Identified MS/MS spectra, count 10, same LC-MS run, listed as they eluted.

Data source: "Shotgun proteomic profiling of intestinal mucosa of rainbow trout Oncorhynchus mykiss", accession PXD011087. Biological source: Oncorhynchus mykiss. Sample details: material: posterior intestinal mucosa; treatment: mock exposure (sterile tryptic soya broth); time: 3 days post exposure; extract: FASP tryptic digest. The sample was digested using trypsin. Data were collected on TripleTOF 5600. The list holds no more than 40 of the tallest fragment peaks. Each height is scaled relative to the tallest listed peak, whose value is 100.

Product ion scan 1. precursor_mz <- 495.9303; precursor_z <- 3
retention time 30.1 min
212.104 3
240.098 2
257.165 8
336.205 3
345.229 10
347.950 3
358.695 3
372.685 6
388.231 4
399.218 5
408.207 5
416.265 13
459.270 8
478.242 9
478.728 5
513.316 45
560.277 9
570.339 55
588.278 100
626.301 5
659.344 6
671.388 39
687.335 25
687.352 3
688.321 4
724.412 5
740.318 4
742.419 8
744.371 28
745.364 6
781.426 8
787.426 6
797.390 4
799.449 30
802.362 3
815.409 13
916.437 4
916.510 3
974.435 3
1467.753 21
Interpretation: RGSTGEVGATGPAGLR
ID confidence: 0.99
Mods: none
Backbone bonds with an ion: 8 of 15
Order not fixed by the main ion series: R1-E6, G14-R16
Assigned peaks:
- y(5)++, 257.17
- y(3), 345.23
- b(8)++, 372.69
- b(9)++, 408.21
- y(4), 416.27
- b(11)-H2O++, 478.24
- b(11)-NH3++, 478.73
- y(5), 513.32
- y(6), 570.34
- b(6), 588.28
- y(7), 671.39
- b(7), 687.35
- y(8)-H2O, 724.41
- y(8), 742.42
- b(8), 744.37
- y(9)-H2O, 781.43
- b(9)-H2O, 797.39
- y(9), 799.45
- b(9), 815.41

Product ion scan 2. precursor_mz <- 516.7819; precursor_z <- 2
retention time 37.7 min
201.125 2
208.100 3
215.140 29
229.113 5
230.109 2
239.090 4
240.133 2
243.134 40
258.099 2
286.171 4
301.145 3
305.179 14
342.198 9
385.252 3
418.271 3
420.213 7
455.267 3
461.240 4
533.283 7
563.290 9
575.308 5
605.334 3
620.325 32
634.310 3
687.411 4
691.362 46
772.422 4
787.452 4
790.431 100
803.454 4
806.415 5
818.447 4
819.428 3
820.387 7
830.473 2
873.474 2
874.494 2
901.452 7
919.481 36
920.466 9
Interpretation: IEVASLDGTK
ID confidence: 0.99
Mods: none
Backbone bonds with an ion: 7 of 9
From protein: Nidogen 1 (nid1a, A0A8C7NN62)
Order not fixed by the main ion series: G8-K10
Assigned peaks:
- internal SL, 201.13
- a(2), 215.14
- b(2), 243.13
- y(3), 305.18
- b(3), 342.20
- y(4), 420.21
- y(5), 533.28
- y(6), 620.33
- y(7), 691.36
- y(8)-H2O, 772.42
- y(8), 790.43
- y(9)-H2O, 901.45
- y(9), 919.48

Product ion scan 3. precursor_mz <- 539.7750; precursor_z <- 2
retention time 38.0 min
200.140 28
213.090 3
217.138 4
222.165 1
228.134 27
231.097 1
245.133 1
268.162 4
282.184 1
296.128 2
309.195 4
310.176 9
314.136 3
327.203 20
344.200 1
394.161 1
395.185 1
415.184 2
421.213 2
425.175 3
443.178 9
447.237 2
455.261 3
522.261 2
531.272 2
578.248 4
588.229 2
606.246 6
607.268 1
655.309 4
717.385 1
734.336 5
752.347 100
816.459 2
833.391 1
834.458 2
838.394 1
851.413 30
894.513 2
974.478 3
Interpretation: NLVPDTEYK
ID confidence: 0.90
Mods: none
Backbone bonds with an ion: 3 of 8
Order not fixed by the main ion series: N1-L2, P4-E7, Y8-K9
Assigned peaks:
- a(2), 200.14
- b(2), 228.13
- internal TE, 231.10
- b(3)-H2O, 309.20
- y(2), 310.18
- internal PDT, 314.14
- b(3), 327.20
- internal TEY, 394.16
- internal PDTE, 443.18
- b(5)-NH3, 522.26
- y(6)-H2O, 734.34
- y(6), 752.35
- y(7), 851.41

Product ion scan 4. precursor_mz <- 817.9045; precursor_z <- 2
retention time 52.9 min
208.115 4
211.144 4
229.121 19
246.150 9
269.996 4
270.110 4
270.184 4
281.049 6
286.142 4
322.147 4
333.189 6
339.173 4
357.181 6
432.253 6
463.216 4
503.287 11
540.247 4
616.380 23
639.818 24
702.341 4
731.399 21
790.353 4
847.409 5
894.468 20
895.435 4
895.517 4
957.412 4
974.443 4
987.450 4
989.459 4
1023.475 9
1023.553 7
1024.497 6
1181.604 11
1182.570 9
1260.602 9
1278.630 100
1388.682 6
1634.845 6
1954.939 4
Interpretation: DLQPGTEYDLAVSAR
ID confidence: 0.99
Mods: none
Backbone bonds with an ion: 8 of 14
Order not fixed by the main ion series: D1-L2, P4-E7, S13-R15
Assigned peaks:
- b(2), 229.12
- y(3), 333.19
- b(3), 357.18
- y(4), 432.25
- internal YDLA, 463.22
- y(5), 503.29
- y(6), 616.38
- y(12)++, 639.82
- y(7), 731.40
- y(8), 894.47
- y(12)-H2O, 1260.60
- y(12), 1278.63
- y(13)-H2O, 1388.68

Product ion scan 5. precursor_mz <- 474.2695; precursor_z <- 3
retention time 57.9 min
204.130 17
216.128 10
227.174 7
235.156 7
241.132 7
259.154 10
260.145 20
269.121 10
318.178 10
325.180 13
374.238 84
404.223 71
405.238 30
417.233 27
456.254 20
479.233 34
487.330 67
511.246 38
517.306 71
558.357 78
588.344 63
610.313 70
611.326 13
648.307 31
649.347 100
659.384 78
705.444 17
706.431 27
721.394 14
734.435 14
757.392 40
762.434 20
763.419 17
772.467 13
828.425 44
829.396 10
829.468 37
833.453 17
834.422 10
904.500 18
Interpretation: HGGGLGLGLAALGTAR
ID confidence: 0.90
Mods: none
Backbone bonds with an ion: 6 of 15
Order not fixed by the main ion series: H1-G6, L7-G8, G13-R16
Assigned peaks:
- y(5)++, 259.15
- b(8)++, 325.18
- y(4), 404.22
- b(10)++, 417.23
- b(6), 479.23
- y(5), 517.31
- y(6), 588.34
- b(8), 649.35
- y(7), 659.38
- b(9), 762.43
- y(8), 772.47
- b(10), 833.45
- b(11), 904.50

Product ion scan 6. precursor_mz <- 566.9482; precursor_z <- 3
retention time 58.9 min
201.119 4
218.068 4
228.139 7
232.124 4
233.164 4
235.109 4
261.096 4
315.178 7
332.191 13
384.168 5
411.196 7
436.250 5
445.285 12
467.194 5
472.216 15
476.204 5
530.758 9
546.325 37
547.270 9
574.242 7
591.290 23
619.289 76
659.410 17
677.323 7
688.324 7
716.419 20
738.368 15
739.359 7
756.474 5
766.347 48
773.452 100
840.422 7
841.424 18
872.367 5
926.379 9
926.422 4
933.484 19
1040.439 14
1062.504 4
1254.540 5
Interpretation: DREAFFC[+57.0215]GGLTLGQK
ID confidence: 0.99
Mods: carbamidomethylation on C7
Backbone bonds with an ion: 9 of 14
From protein: Profilin (LOC110529807, A0A060Y6S3)
Order not fixed by the main ion series: D1-A4, G13-K15
Assigned peaks:
- y(3), 332.19
- y(4), 445.29
- b(4), 472.22
- y(5), 546.33
- a(5), 591.29
- b(5), 619.29
- y(6), 659.41
- y(7), 716.42
- b(6), 766.35
- y(8), 773.45
- b(7), 926.38
- y(9), 933.48
- b(9), 1040.44
- b(11), 1254.54

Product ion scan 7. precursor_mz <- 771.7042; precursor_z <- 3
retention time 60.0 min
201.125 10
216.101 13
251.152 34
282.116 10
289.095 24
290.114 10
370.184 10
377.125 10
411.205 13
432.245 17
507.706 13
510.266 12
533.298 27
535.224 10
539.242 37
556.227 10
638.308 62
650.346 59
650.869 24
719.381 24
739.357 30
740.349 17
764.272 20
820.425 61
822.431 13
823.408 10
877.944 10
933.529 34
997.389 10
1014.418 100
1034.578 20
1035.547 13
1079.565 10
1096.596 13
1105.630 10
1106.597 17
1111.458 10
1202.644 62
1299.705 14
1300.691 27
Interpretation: LHC[+57.0215]QVTC[+57.0215]DPPATITWTLDGK
ID confidence: 0.99
Mods: carbamidomethylation on C3 and carbamidomethylation on C7
Backbone bonds with an ion: 10 of 19
Order not fixed by the main ion series: L1-H2, C3-Q4, C7-D8, P10-I13, L17-K20
Assigned peaks:
- internal VT, 201.13
- b(2), 251.15
- internal C[+57.0215]Q, 289.10
- b(6)++, 370.18
- y(4), 432.25
- b(8)++, 507.71
- y(5), 533.30
- b(4), 539.24
- b(9)++, 556.23
- b(5), 638.31
- y(12)++, 650.35
- y(6), 719.38
- b(6), 739.36
- y(7), 820.43
- b(8)-NH3, 997.39
- b(8), 1014.42
- b(9), 1111.46
- y(11), 1202.64
- y(12), 1299.71

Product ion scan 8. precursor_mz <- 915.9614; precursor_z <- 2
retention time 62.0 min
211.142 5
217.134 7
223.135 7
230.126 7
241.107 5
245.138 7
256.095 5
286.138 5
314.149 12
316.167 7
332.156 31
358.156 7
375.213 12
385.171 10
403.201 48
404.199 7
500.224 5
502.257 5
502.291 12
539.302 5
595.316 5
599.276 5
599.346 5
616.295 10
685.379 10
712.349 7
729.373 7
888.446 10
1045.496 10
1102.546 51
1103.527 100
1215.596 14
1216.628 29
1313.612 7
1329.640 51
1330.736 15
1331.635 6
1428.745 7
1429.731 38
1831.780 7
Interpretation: SPFAVNIGEAC[+57.0215]NPSLVR
ID confidence: 0.90
Mods: carbamidomethylation on C11
Backbone bonds with an ion: 7 of 16
Order not fixed by the main ion series: S1-F3, E9-C11, N12-R17
Assigned peaks:
- b(3)-H2O, 314.15
- b(3), 332.16
- b(4), 403.20
- b(5), 502.26
- b(6)-NH3, 599.28
- b(6), 616.30
- y(6), 685.38
- b(7)-NH3, 712.35
- b(7), 729.37
- y(9), 1045.50
- y(11), 1215.60
- y(12), 1329.64
- y(13), 1428.75

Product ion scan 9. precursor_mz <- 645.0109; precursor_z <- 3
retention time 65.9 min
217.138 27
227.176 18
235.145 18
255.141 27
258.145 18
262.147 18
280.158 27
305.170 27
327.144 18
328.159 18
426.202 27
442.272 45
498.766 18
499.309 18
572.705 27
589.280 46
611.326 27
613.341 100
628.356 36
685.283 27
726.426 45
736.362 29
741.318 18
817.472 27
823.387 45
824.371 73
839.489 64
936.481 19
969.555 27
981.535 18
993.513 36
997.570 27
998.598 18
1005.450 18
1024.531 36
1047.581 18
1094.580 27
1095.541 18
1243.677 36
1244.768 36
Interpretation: VRDIELLTGLSFYHNR
ID confidence: 0.90
Mods: none
Backbone bonds with an ion: 8 of 15
Order not fixed by the main ion series: V1-E5, Y13-R16
Assigned peaks:
- internal GLS, 258.15
- y(4), 589.28
- b(5), 613.34
- b(6), 726.43
- y(5), 736.36
- y(6), 823.39
- b(7), 839.49
- y(7), 936.48
- y(8), 993.51
- b(9), 997.57

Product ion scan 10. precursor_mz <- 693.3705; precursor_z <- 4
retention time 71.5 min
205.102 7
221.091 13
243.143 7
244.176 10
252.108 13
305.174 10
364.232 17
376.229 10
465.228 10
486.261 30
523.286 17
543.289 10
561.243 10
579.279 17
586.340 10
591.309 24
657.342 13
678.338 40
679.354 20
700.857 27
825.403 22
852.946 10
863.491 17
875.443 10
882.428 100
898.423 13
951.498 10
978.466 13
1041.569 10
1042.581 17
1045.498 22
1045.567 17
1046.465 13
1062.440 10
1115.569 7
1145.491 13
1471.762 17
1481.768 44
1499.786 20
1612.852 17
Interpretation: LIHNALSVEHQASVIIYGFSSQASAK
ID confidence: 0.90
Mods: none
Backbone bonds with an ion: 12 of 25
From protein: Vitellogenin domain-containing protein (LOC110529382, A0A8C7PBK7)
Order not fixed by the main ion series: L1-H3, N4-A12, S21-A23, S24-A25
Assigned peaks:
- internal YG, 221.09
- internal HN, 252.11
- y(3), 305.17
- b(3), 364.23
- y(5)-H2O, 486.26
- y(6), 591.31
- b(12)++, 657.34
- y(7), 678.34
- b(13)++, 700.86
- y(8), 825.40
- b(16)++, 863.49
- b(25)+++, 875.44
- y(9), 882.43
- y(10), 1045.50
- b(14)-H2O, 1481.77
- b(14), 1499.79
- b(15), 1612.85